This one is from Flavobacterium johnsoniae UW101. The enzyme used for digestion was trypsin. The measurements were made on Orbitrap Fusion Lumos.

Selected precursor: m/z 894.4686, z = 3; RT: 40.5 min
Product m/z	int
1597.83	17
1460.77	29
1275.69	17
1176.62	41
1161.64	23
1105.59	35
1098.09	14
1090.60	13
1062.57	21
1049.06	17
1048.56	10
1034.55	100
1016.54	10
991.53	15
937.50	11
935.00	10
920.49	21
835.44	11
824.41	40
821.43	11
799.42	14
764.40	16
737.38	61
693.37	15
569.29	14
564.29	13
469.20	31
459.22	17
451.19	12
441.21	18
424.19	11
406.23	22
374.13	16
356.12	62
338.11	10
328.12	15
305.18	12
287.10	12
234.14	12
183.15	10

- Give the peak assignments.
  234.14 = y2 +SK; 305.18 = y3 +A; 406.23 = y4 +T; 569.29 = y5 +Y; 737.38 = y7 +PA; 824.41 = y8 +S; 937.50 = y9 +L; 1034.55 = y10 +P; 1105.59 = y11 +A; 1176.62 = y12 +A; 1275.69 = y13 +V; 1460.77 = y15 +GQ; 1597.83 = y16 +H; 799.42 = y16(2+); 935.00 = y19(2+) +ASI; 991.53 = y20(2+) +I; 1048.56 = y21(2+) +N; 1098.09 = y22(2+) +V; 287.10 = b4; 374.13 = b5 +S; 1016.54 = y10-H2O; 693.37 = y14-H2O(2+); 356.12 = b5-H2O; 469.20 = b6-H2O; 920.49 = b20-H2O(2+); 1049.06 = y21(2+) isotope

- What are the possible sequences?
  N[Deamidated]GGGSIVNIASIHGQVAAPLSPAYTASK
Probability correct: 95%
Lower-ranked matches: n/a

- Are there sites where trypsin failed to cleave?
  No missed cleavages.

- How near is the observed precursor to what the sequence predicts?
  Calculated m/z 894.4680 implies an error of +0.7 ppm.

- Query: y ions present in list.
  y2, y3, y4, y5, y7, y8, y9, y10, y11, y12, y13, y15, y16, y19, y20, y21 and y22.

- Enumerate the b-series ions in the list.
  b4 and b5.